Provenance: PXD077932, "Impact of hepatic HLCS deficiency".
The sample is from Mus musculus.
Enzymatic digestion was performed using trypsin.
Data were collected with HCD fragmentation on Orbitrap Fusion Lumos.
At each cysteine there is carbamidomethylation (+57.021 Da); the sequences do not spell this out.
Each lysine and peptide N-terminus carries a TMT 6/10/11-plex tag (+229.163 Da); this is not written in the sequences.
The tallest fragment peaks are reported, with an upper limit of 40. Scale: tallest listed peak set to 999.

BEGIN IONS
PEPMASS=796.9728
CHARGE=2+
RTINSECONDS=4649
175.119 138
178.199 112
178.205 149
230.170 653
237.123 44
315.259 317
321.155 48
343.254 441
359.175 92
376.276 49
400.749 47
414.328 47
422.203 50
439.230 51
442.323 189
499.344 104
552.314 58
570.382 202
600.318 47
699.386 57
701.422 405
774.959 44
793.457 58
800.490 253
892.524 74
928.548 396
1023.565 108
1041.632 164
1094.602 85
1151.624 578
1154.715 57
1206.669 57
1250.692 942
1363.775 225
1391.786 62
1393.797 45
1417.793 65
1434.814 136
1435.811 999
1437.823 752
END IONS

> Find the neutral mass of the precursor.
(m/z − 1.00728) × 2 = 1591.931 Da.

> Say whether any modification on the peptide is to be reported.
No modifications to list.

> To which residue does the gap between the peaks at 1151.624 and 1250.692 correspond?
The residue matching the gap of 99.068 is valine (V), residue mass 99.068.

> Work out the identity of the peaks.
y1 175.119
y3 439.230
y4 552.314
y6 793.457
y7 892.524
y8 1023.565
y9 1094.602
y10 1151.624
y11 1250.692
b1 343.254
b2 442.323
b3 499.344
b4 570.382
b5 701.422
b6 800.490
b7 928.548
b8 1041.632
b9 1154.715
y2-17 321.155
y3-17 422.203
a1 315.259
a2 414.328
int(MVQ) 359.175
intact tag 230.170

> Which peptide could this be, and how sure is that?
IVGAMVQIITYR, 99%

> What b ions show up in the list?
b1, b2, b3, b4, b5, b6, b7, b8 and b9.

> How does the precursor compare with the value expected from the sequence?
-0.8 ppm, based on a calculated m/z of 796.9734.

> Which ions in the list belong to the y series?
y1, y3, y4, y6, y7, y8, y9, y10 and y11.

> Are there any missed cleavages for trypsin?
There are none.